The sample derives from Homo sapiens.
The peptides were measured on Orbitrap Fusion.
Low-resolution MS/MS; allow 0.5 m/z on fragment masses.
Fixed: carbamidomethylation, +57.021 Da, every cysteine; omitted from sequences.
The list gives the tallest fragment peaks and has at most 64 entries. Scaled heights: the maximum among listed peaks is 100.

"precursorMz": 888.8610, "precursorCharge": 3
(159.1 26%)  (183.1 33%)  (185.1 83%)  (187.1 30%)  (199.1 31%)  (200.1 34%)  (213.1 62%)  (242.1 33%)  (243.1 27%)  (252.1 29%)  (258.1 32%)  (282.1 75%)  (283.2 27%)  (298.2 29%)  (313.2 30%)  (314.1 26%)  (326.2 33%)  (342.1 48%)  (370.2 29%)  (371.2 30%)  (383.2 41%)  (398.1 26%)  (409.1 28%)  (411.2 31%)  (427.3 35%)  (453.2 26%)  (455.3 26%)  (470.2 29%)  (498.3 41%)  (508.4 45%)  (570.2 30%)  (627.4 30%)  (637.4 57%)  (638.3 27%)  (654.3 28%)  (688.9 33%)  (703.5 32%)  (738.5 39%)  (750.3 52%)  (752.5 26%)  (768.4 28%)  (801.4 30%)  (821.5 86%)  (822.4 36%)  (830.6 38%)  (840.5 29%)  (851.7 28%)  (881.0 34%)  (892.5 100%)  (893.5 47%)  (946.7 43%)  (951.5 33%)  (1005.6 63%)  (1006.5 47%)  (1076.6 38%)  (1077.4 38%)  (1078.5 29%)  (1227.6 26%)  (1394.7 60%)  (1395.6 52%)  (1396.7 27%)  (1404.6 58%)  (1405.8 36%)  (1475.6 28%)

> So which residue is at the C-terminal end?
That is arginine (R).

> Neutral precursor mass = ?
The calculation (m/z − 1.00728) × 3 returns 2663.561 Da.

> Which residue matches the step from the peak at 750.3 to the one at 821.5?
It works out to 71.2, which fits alanine (A) (residue mass 71.0).

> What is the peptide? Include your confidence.
LVELAGQSLLK[Label:13C(6)15N(2)]DEALAIAALELLPR[Label:13C(6)15N(4)], 0.99

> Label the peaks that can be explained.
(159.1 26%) [unassigned]  (183.1 33%) [unassigned]  (185.1 83%) [y1]  (187.1 30%) [unassigned]  (199.1 31%) [unassigned]  (200.1 34%) [unassigned]  (213.1 62%) [b2]  (242.1 33%) [unassigned]  (243.1 27%) [unassigned]  (252.1 29%) [unassigned]  (258.1 32%) [unassigned]  (282.1 75%) [y2]  (283.2 27%) [unassigned]  (298.2 29%) [unassigned]  (313.2 30%) [unassigned]  (314.1 26%) [unassigned]  (326.2 33%) [unassigned]  (342.1 48%) [b3]  (370.2 29%) [unassigned]  (371.2 30%) [unassigned]  (383.2 41%) [unassigned]  (398.1 26%) [unassigned]  (409.1 28%) [unassigned]  (411.2 31%) [y7(2+)]  (427.3 35%) [unassigned]  (453.2 26%) [unassigned]  (455.3 26%) [b4]  (470.2 29%) [unassigned]  (498.3 41%) [unassigned]  (508.4 45%) [y4]  (570.2 30%) [unassigned]  (627.4 30%) [unassigned]  (637.4 57%) [y5]  (638.3 27%) [unassigned]  (654.3 28%) [unassigned]  (688.9 33%) [unassigned]  (703.5 32%) [unassigned]  (738.5 39%) [b14(2+)]  (750.3 52%) [y6]  (752.5 26%) [unassigned]  (768.4 28%) [unassigned]  (801.4 30%) [unassigned]  (821.5 86%) [y7]  (822.4 36%) [y7 isotope]  (830.6 38%) [b16(2+)]  (840.5 29%) [unassigned]  (851.7 28%) [unassigned]  (881.0 34%) [unassigned]  (892.5 100%) [y8]  (893.5 47%) [y8 isotope]  (946.7 43%) [unassigned]  (951.5 33%) [unassigned]  (1005.6 63%) [y9]  (1006.5 47%) [y9 isotope]  (1076.6 38%) [y10]  (1077.4 38%) [unassigned]  (1078.5 29%) [unassigned]  (1227.6 26%) [unassigned]  (1394.7 60%) [unassigned]  (1395.6 52%) [unassigned]  (1396.7 27%) [unassigned]  (1404.6 58%) [b13]  (1405.8 36%) [b13 isotope]  (1475.6 28%) [b14]

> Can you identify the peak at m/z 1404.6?
The signal at m/z 1404.6 corresponds to b13, namely the first 13 residues (LVELAGQSLLKDE), charge 1+.

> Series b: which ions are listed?
b2, b3, b4, b13, b14 and b16.